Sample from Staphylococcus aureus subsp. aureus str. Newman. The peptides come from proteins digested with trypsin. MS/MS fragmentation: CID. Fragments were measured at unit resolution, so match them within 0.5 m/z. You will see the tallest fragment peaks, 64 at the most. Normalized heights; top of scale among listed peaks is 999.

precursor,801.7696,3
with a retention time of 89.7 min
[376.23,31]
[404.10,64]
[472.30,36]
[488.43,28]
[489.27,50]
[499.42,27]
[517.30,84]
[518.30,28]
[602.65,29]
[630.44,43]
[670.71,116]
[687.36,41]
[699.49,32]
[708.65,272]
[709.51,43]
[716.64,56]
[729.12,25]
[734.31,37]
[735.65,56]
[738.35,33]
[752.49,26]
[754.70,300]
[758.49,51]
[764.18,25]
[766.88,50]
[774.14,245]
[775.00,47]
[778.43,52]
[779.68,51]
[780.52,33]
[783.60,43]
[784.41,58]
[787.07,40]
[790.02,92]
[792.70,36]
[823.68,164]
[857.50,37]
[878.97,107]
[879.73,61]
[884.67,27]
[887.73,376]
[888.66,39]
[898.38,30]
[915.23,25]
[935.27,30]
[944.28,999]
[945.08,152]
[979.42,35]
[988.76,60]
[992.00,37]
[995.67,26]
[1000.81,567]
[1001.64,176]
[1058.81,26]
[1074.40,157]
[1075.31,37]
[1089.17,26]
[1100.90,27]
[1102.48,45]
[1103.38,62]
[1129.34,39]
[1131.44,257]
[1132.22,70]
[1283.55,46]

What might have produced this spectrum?
AAGGFIIQVMPGAKDETISKLEK (near certain, 99%)

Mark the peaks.
y13^2 708.65
y14^2 774.14
y15^2 823.68
y16^2 887.73
y18^2 1000.81
y19^2 1074.40
y21^2 1131.44
y21^3 754.70
b5 404.10
b7 630.44
b8 758.49
b9 857.50
b15^2 729.12
b22^2 1129.34
y4 or b6 517.30
y17^2 or b19^2 944.28

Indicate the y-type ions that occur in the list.
y13, y14, y15, y16, y18, y19 and y21.

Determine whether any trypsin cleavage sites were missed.
2, on the C-terminal side of K14 and K20.

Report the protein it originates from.
33 kDa chaperonin (hslO, A6QEG4), residues 173 to 195.

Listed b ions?
b5, b7, b8, b9, b15 and b22.